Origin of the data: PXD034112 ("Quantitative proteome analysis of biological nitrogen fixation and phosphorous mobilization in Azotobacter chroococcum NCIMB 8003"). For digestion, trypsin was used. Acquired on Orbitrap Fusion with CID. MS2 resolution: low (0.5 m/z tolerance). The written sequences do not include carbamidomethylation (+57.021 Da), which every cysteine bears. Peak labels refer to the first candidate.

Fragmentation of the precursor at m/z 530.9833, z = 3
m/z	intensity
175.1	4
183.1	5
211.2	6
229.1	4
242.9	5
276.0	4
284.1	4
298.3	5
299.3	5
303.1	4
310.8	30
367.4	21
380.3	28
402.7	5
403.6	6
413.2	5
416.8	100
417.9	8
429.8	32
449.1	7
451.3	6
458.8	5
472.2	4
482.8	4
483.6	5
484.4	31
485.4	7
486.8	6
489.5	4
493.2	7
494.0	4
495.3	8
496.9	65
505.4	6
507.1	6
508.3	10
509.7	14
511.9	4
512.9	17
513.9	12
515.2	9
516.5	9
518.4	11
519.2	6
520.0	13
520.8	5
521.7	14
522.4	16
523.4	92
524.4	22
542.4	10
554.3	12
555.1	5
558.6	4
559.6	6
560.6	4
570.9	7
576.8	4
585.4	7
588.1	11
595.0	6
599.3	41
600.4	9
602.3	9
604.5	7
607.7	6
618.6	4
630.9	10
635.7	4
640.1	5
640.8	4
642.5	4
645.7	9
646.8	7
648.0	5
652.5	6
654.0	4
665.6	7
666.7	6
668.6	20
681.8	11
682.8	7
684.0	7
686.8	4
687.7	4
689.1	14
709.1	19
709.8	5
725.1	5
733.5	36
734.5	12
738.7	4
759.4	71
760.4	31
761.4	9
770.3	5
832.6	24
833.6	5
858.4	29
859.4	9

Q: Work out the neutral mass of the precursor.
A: (m/z − 1.00728) × 3 = 1589.928 Da.

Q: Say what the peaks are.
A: 175.1 y1, 310.8 b6^2+, 367.4 b7^2+, 380.3 y6^2+, 416.8 b8^2+, 429.8 y7^2+, 484.4 y4, 485.4 y4 M+1, 496.9 b9^2+, 523.4 b5, 524.4 b5 M+1, 554.3 b10^2+, 599.3 y5, 600.4 y5 M+1, 709.1 b13^2+ or y13-H2O^2+, 733.5 b7, 734.5 b7 M+1, 759.4 y6, 760.4 y6 M+1, 832.6 b8, 833.6 b8 M+1, 858.4 y7, 859.4 y7 M+1

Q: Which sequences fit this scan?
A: RLPGVPLVCDPVLR, very strong

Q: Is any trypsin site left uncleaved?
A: n = 1; after R1.